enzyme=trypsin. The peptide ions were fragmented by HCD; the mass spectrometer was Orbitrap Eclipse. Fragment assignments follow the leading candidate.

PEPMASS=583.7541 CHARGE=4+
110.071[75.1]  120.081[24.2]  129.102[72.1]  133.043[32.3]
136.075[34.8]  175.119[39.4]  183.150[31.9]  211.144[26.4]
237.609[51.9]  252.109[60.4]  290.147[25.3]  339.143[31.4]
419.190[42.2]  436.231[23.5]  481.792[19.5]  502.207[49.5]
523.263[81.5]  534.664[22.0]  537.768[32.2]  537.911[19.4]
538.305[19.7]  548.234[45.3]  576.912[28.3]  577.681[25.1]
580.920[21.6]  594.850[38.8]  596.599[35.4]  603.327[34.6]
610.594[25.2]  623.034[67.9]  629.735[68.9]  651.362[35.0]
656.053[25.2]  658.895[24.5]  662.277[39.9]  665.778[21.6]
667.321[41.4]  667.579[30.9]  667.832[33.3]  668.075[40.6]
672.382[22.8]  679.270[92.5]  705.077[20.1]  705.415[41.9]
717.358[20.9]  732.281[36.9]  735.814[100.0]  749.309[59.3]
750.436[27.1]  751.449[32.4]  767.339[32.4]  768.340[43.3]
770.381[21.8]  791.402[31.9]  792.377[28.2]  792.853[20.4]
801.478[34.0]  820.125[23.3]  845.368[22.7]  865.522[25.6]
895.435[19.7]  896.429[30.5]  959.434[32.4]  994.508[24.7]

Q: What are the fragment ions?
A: y1 +R (175.119), y2 +D (290.147), y3 +E (419.190), y4 +E (548.234), y5 +N (662.277), y6 +S (749.309), b10 2+ (629.735), b11 2+ +V (679.270), b12 2+ +L (735.814), y6-NH3 (732.281), y7-NH3 (845.368), imm. H (110.071), imm. C(cam) (133.043)

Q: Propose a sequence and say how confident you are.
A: NC(cam)KC(cam)GQEEHDVLLSNEEDR (prob. 0.99)

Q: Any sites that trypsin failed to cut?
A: Yes, 1; the enzyme did not cut after K3.

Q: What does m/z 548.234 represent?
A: m/z: 548.234 | Ion: y4 | Description: the last 4 residues (EEDR), charge 1+